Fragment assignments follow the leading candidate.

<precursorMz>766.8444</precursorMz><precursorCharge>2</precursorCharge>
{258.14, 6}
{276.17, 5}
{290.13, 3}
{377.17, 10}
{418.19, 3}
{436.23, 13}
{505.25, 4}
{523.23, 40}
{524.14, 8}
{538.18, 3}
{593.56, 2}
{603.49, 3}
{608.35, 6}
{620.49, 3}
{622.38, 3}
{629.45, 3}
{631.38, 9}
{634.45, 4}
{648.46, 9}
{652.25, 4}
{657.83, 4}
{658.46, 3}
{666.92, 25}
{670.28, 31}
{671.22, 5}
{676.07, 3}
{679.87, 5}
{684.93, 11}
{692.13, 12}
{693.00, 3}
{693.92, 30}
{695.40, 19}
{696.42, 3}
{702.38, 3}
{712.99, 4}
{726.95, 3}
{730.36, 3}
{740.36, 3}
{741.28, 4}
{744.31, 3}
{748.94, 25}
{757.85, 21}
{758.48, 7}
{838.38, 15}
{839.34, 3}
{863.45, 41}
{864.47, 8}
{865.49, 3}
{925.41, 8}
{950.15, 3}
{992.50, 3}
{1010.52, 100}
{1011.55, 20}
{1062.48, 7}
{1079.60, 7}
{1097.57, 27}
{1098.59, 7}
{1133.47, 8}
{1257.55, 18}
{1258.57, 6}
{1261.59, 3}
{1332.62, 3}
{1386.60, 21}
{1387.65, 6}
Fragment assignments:
276.17: y2 +EQ
436.23: y3 +C(cam)
523.23: y4 +S
670.28: y5 +F
741.28: y6 +A
838.38: y7 +P
925.41: y8 +S
1062.48: y9 +H
1133.47: y10 +A
1261.59: y11 +Q
631.38: y11 2+
1332.62: y12 +A
666.92: y12 2+
608.35: b6
695.40: b7 +S
863.45: b9 +PA
1010.52: b10 +F
1097.57: b11 +S
1257.55: b12 +C(cam)
1386.60: b13 +E
693.92: b13 2+
258.14: y2-H2O
418.19: y3-H2O
505.25: y4-H2O
652.25: y5-H2O
992.50: b10-H2O
1079.60: b11-H2O
684.93: b13-H2O 2+
757.85: precursor-H2O 2+
524.14: y4 13C
671.22: y5 13C
696.42: b7 13C
839.34: y7 13C
864.47: b9 13C
1011.55: b10 13C
1098.59: b11 13C
1258.57: b12 13C
1387.65: b13 13C
Suggested sequence: SIAQAHSPAFSC(cam)EQ - 0.99
Molecular formula: C64H97N19O23S
Precursor mass error: +1.1 ppm
Matched intensity: 81%
Bonds covered: 12 of 13
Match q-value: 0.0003
Protein's organism: Homo sapiens

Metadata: The sample originates from Homo sapiens. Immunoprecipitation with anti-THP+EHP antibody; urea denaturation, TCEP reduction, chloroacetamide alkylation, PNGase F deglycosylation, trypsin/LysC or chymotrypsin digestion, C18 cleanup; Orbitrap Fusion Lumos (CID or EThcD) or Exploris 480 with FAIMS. Sample conditions: method: Orbitrap Fusion Lumos, chymotrypsin digest, CID. Proteolytic enzyme: chymotrypsin. Fragmentation technique: CID. The fragment scans are low resolution (about ±0.5 m/z).